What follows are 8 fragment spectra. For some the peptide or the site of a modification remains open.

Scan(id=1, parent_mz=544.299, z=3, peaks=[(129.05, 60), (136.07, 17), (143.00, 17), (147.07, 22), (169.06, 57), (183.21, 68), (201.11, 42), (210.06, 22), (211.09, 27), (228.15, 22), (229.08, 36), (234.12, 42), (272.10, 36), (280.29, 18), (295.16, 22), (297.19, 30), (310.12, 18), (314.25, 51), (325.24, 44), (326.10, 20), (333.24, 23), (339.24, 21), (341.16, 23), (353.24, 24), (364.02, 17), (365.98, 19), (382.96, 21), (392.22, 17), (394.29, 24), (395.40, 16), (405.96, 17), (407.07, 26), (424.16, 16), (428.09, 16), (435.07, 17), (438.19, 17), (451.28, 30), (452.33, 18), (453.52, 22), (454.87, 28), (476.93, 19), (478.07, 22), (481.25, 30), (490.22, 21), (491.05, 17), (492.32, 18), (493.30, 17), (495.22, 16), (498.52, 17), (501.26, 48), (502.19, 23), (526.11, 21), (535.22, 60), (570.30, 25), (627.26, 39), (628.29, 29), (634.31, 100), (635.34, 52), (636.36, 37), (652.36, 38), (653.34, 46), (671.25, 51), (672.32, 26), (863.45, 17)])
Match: EVVKPVPITS[Phospho]PAVSK (probable); EVVKPVPIT[Phospho]SPAVSK (outside chance)
The peaks do not settle the modification site.
Molecular formula: C71H124N17O24P
Explained intensity: 22%
Taxon: Mus musculus
What each peak is for the first candidate: y1 (147.07); y2 (234.12); y3 (333.24); y5 (501.26); y9^2 (490.22); b2 (229.08); y1-18 (129.05); y6-98 (570.30); b2-18 (211.09); b3-18 (310.12); b4-18 (438.19); a2 (201.11); b6 or y12^2 (652.36)

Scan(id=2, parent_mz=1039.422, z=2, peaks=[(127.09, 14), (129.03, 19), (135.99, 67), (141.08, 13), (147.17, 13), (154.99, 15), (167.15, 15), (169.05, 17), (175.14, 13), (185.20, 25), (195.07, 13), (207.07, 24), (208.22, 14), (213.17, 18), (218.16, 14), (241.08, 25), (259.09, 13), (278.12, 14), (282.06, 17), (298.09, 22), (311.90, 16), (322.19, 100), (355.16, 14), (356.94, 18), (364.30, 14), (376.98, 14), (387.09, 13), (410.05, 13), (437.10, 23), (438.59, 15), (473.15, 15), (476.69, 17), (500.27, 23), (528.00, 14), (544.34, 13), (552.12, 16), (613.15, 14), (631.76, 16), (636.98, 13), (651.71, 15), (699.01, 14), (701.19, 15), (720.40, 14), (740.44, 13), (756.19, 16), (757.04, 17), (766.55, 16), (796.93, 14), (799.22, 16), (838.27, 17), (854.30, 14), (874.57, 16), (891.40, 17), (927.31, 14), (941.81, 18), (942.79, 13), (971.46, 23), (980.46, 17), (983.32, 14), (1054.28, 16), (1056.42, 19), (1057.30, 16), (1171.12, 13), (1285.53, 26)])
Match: AS[Phospho]GPPSSETQEEFVDDFR (uncertain); ASGPPS[Phospho]SETQEEFVDDFR (outside chance); ASGPPSS[Phospho]ETQEEFVDDFR (outside chance)
The peaks do not settle the modification site.
Taxon: Mus musculus
What each peak is for the first candidate: y1 (175.14); y2 (322.19); y3 (437.10); y4 (552.12); y7 (927.31); y8 (1056.42); y10 (1285.53); b2-98 (141.08); y8 iso1 (1057.30)

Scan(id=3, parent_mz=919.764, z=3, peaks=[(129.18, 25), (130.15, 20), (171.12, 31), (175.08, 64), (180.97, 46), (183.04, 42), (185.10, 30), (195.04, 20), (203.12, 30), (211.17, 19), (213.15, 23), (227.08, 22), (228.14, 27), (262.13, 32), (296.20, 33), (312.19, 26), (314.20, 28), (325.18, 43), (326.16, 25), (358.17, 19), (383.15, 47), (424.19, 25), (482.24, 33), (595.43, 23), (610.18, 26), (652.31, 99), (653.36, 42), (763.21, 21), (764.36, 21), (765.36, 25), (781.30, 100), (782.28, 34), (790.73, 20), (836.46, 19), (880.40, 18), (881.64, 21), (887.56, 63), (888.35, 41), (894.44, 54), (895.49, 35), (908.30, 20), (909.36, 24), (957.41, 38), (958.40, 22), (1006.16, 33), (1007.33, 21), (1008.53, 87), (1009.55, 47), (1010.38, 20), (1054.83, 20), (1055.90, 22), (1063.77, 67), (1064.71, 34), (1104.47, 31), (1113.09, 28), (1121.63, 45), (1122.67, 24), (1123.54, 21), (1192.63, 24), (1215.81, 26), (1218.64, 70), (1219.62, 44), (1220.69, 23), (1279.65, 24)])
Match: ETTSDPSRT[Phospho]PEEEPLNLEGLVAHR (uncertain); ETTSDPS[Phospho]RTPEEEPLNLEGLVAHR (outside chance); ETTS[Phospho]DPSRTPEEEPLNLEGLVAHR (outside chance); ET[Phospho]TSDPSRTPEEEPLNLEGLVAHR (outside chance)
The peaks do not settle the modification site.
Taxon: Mus musculus
What each peak is for the first candidate: y1 (175.08); y2 (312.19); y3 (383.15); y4 (482.24); y5 (595.43); y6 (652.31); y7 (781.30); y8 (894.44); y9 (1008.53); y10 (1121.63); y11 (1218.64); b9-98 (957.41); a2 (203.12); y18^2 or y19-98^2 (1063.77); precursor-98^3 (887.56); y6 iso1 (653.36); y7 iso1 (782.28); y8 iso1 (895.49); b9-98 iso1 (958.40); y9 iso1 (1009.55); y10 iso1 (1122.67); y11 iso1 (1219.62)

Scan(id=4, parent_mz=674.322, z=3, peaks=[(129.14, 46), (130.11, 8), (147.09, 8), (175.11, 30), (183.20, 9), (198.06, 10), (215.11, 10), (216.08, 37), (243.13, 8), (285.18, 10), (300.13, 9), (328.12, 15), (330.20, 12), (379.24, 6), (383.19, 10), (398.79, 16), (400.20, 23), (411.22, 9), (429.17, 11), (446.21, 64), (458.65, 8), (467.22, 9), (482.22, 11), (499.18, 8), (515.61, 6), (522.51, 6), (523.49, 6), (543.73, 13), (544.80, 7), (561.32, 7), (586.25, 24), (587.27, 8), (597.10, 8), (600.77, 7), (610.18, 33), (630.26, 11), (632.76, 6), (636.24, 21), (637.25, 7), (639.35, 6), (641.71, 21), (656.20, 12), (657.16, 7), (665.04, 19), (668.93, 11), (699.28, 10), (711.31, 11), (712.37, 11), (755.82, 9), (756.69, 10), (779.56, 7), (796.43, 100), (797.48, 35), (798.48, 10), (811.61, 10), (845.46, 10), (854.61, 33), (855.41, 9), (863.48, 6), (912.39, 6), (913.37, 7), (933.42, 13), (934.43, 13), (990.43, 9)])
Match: SKS[Phospho]QSSGSSATHPISVPGAR (favoured); S[Phospho]KSQSSGSSATHPISVPGAR (outside chance); SKSQS[Phospho]SGSSATHPISVPGAR (outside chance)
The peaks do not settle the modification site.
Taxon: Mus musculus
What each peak is for the first candidate: y1 (175.11); y4 (400.20); y5 (499.18); y6 (586.25); y7 (699.28); y8 (796.43); y9 (933.42); y9^2 (467.22); y14^2 (668.93); y14^3 (446.21); y15^2 (712.37); y16^2 (755.82); b2 (216.08); b9^2 (458.65); y5-17 (482.22); y18-98^2 (854.61); b2-18 (198.06); b11-98 (990.43); b3-98 or y3-18 (285.18); b3 or y4-17 (383.19); b16^2 or y17-17^2 (811.61); precursor-98^3 (641.71); y8 iso1 (797.48)

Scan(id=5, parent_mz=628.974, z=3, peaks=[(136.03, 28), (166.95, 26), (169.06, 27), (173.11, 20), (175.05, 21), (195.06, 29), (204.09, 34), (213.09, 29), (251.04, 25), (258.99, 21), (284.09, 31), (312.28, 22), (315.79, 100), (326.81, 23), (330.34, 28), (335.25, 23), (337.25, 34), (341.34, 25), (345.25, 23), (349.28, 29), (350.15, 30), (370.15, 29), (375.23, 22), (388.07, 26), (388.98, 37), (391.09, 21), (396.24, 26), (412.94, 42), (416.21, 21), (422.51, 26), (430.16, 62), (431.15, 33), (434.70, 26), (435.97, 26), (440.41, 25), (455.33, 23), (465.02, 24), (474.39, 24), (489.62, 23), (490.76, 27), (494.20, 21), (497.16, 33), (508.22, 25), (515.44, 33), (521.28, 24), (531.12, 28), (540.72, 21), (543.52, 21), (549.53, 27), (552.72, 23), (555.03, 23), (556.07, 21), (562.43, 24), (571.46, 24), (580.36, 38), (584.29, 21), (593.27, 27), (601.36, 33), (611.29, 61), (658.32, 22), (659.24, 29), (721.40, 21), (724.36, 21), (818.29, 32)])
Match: HVLPAS[Phospho]APDVTSSLPEGK (favoured); HVLPASAPDVTS[Phospho]SLPEGK (outside chance); HVLPASAPDVT[Phospho]SSLPEGK (outside chance)
The peaks do not settle the modification site.
Taxon: Mus musculus
What each peak is for the first candidate: y2 (204.09); y4 (430.16); y6^2 (315.79); y8 (818.29); b3 (350.15); b7-98 (658.32); b9-98^2 (435.97)

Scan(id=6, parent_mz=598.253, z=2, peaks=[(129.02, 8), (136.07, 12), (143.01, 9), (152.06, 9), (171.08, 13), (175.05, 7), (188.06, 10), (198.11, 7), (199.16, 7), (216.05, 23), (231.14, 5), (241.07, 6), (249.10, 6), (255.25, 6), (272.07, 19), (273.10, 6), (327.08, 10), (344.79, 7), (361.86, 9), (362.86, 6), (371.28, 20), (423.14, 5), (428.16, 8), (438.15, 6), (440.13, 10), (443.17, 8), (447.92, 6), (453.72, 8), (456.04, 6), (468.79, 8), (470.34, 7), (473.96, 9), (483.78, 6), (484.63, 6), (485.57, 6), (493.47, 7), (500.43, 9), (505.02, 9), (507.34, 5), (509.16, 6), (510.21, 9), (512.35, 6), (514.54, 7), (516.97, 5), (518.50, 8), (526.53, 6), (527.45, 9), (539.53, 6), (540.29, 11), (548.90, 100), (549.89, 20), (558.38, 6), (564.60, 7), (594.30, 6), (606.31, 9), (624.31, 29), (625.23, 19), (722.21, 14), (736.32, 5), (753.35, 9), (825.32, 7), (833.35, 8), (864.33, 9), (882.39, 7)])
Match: NTEEPSS[Phospho]PVR (probable); NTEEPS[Phospho]SPVR (outside chance)
The peaks do not settle the modification site.
Molecular formula: C45H75N14O22P
Explained intensity: 44%
Taxon: Mus musculus
What each peak is for the first candidate: y1 (175.05); y3 (371.28); y6 (722.21); y6^2 (361.86); b2 (216.05); b4 (473.96); b7 (825.32); y4-98 (440.13); y6-98 (624.31); y7-98 (753.35); y7-18 (833.35); y8-98 (882.39); b2-18 (198.11); b2-17 (199.16); b3-18 (327.08); b4-18 (456.04); a2 (188.06); precursor-98^2 (548.90)

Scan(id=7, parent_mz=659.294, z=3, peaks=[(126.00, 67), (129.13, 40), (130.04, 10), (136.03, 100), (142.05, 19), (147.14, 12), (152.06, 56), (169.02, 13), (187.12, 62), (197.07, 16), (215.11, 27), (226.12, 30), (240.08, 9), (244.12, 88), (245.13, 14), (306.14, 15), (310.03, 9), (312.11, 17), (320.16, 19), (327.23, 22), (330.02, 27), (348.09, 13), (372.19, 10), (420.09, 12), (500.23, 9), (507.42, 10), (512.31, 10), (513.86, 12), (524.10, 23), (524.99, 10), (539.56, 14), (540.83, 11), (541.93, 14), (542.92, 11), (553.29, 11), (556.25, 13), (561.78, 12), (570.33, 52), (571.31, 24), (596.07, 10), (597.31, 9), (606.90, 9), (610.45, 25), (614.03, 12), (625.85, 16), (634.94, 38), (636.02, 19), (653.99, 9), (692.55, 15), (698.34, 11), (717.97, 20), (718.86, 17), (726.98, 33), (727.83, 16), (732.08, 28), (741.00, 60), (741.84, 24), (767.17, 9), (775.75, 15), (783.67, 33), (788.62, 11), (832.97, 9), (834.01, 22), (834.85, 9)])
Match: LTLS[Phospho]DGES[Phospho]GEEKPTKPK (probable); LT[Phospho]LSDGES[Phospho]GEEKPTKPK (outside chance)
The peaks do not settle the modification site.
Molecular formula: C77H132N20O36P2
Explained intensity: 36%
Taxon: Mus musculus
What each peak is for the first candidate: y1 (147.14); y2 (244.12); y3 (372.19); y5 (570.33); y9^2 (507.42); y13^2 (741.00); b2 (215.11); y1-18 (129.13); y2-18 (226.12); y5-17 (553.29); y10-98^2 (541.93); y12-98^2 (634.94); b2-18 (197.07); b5-98 (512.31); a2 (187.12); y6 or b7-98 (698.34); y5 iso1 (571.31)

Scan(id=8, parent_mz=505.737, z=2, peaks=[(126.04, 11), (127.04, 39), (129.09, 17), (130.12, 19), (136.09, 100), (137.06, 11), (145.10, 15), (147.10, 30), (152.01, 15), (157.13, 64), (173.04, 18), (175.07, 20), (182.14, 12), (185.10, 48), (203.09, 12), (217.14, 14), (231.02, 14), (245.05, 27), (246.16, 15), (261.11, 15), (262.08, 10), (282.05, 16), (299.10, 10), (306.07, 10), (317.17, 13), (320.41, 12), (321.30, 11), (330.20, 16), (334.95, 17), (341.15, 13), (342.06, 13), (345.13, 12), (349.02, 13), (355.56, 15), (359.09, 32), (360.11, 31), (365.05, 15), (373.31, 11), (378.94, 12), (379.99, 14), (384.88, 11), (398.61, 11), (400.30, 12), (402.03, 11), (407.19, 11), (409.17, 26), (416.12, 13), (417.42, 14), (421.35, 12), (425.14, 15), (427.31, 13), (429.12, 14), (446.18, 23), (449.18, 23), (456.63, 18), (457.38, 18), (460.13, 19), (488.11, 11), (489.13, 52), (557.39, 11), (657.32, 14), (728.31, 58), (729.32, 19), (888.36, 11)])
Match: ALAS[Phospho]QTPSR (probable); ALASQT[Phospho]PSR (outside chance)
The peaks do not settle the modification site.
Molecular formula: C38H68N13O17P
Explained intensity: 25%
Taxon: Mus musculus
What each peak is for the first candidate: y1 (175.07); y3 (359.09); y4 (460.13); b2 (185.10); y2-17 (245.05); y3-18 (341.15); y6-98 (657.32); y7-98 (728.31); a2 (157.13); y7-98 iso1 (729.32)

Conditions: Sample source (organism): Mus musculus. The study asks how the cytoskeletal protein betaIV-spectrin regulates sprouting angiogenesis and VEGF receptor 2 signaling. Proteomes and phosphoproteomes of control and betaIV-spectrin knockdown (shRNA) mouse embryonic endothelial cells were compared by label-free LC-MS/MS. Mass spectrometer used: Orbitrap Fusion Lumos. Fragment masses are of low resolution, good to about 0.5 m/z.